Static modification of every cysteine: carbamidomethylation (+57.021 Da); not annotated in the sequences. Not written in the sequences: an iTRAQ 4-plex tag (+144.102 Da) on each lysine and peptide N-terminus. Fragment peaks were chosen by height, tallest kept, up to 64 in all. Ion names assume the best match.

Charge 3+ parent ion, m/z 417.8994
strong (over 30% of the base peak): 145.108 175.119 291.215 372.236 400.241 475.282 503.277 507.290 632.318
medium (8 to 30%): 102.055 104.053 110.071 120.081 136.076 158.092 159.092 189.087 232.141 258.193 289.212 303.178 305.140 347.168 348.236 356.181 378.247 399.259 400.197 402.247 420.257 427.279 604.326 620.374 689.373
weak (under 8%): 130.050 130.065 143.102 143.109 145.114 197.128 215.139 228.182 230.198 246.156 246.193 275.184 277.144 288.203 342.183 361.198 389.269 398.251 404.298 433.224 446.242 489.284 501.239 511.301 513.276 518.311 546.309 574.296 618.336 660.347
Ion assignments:
  291.215 y1 +K
  420.257 y2 +E
  507.290 y3 +S
  620.374 y4 +L
  258.193 b1 +L
  372.236 b2 +N
  503.277 b3 +M
  632.318 b4 +E
  402.247 y2-H2O
  489.284 y3-H2O
  230.198 a1
  475.282 a3
  604.326 a4
  102.055 imm E
  104.053 imm M
  145.108 whole tag
Candidate: LNMELSEK
Reliability: very strong, 99%
Molecular formula: C48[13C]6H94N12[15N]2O17S | Theoretical neutral mass: 1250.6784 Da | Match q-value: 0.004 | From protein: Endoplasmic reticulum resident protein 29 (Erp29, P57759) | Measured neutral mass: 1250.676 Da

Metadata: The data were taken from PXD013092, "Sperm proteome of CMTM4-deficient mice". The sample under study is from Mus musculus. Sample conditions: material: sperm; itraq mix: Cmtm4 knockout and wild type. The proteins had been digested by trypsin. Data were collected on Q Exactive.